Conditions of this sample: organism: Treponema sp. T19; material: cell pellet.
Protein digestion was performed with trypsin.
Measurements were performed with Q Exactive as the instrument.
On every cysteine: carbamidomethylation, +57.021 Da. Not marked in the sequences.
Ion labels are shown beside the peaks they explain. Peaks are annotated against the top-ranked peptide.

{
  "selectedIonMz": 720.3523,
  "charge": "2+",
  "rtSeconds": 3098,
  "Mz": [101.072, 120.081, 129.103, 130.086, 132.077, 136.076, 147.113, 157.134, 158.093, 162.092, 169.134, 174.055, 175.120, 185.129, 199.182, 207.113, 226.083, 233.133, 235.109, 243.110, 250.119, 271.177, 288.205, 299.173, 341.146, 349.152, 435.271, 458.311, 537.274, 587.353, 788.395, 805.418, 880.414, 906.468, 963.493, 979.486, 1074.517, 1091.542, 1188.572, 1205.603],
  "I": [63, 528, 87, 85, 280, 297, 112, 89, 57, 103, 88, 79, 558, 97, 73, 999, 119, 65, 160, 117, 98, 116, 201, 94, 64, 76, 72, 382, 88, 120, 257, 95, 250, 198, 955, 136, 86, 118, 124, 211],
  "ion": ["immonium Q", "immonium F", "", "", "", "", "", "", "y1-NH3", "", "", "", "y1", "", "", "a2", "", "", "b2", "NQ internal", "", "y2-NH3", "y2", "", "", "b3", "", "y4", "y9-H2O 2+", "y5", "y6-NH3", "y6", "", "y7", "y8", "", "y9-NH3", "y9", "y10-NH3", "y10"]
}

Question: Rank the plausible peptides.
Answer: SFNQGTW[Dioxidation]EGIIR
Confidence: 90%